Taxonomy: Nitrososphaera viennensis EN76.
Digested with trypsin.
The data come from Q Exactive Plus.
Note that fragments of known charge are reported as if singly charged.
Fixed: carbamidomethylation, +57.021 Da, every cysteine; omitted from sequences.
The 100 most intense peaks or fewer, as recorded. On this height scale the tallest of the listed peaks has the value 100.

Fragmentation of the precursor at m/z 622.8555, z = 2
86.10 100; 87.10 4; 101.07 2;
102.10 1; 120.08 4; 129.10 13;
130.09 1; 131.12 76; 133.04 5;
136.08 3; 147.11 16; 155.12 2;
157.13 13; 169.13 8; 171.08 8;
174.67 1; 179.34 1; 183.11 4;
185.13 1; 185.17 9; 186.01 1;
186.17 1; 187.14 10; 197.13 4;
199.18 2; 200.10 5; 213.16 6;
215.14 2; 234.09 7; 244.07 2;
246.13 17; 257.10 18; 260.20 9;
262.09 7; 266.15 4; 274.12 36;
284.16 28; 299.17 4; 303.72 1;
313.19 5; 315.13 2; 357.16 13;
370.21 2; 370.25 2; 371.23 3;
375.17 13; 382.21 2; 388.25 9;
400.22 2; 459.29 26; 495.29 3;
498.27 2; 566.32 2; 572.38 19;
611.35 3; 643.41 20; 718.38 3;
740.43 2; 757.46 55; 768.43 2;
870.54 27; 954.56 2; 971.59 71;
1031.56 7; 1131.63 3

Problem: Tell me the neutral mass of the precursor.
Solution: Applying (m/z − 1.00728) × 2 yields 1243.696 Da.

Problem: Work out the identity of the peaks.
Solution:
m/z 86.10: imm L/I
m/z 971.59: y9
m/z 757.46: y7
m/z 274.12: b2
m/z 870.54: y8
m/z 459.29: y4
m/z 643.41: y6
m/z 572.38: y5
m/z 246.13: a2
m/z 147.11: y1
m/z 357.16: b3-H2O
m/z 375.17: b3
m/z 129.10: y1-H2O
m/z 157.13: int. AL-CO
m/z 187.14: int. TI-CO
m/z 388.25: y3
m/z 260.20: y2
m/z 262.09: int. CT
m/z 234.09: int. CT-CO
m/z 133.04: imm C(cam)
m/z 200.10: int. AQ
m/z 313.19: int. LAQ
m/z 197.13: int. TI-H2O
m/z 87.10: imm L/I 13C
m/z 299.17: int. INA
m/z 1131.63: y10
m/z 371.23: y3-NH3
m/z 370.25: y3-H2O
m/z 566.32: y10^2+
m/z 740.43: y7-NH3
m/z 101.07: imm Q
m/z 215.14: int. TI
m/z 954.56: y9-NH3
m/z 400.22: int. TINA
m/z 244.07: int. CT-H2O
m/z 130.09: y1-NH3
m/z 185.13: int. AL

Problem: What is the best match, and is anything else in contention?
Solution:
#1 LCTINALAQLK (99%)

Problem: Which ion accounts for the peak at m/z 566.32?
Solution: At m/z 566.32: y10^2+, corresponding to the last 10 residues (CTINALAQLK), charge 2+.

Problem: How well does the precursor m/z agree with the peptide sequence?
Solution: The m/z calculates to 622.8552, so the error is +0.5 ppm.